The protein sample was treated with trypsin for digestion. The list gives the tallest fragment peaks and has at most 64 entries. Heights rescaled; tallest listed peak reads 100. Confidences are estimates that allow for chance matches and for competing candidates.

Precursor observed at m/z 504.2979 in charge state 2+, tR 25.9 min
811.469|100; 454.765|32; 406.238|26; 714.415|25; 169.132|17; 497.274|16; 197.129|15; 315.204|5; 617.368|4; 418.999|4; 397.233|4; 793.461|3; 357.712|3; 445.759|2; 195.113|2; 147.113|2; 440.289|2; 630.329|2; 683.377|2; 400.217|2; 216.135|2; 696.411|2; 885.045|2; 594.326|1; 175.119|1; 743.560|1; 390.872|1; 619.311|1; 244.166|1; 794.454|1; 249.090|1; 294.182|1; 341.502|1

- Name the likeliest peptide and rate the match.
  {"VPPPSSKPAK": "99%"}

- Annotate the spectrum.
  811.47  y8
454.77  y9 2+
406.24  y8 2+
714.42  y7
169.13  a2
497.27  PPSSK internal
197.13  b2
315.20  y3
617.37  y6
397.23  y8-H2O 2+
793.46  y8-H2O
357.71  y7 2+
445.76  y9-H2O 2+
195.11  PP internal
147.11  y1
400.22  PSSK internal
216.14  SK internal
696.41  y7-H2O
594.33  PPPSSK internal
294.18  b3

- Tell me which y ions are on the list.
  y1, y3, y6, y7, y8 and y9.

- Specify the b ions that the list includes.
  b2 and b3.

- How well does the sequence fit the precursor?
  m/z (calc) = 504.2978; error = +0.1 ppm.

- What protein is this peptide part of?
  Small ribosomal subunit protein eS25z (RPS25A, Q9SIW5), residues 8 to 17 (other genes whose proteins hold it: 8).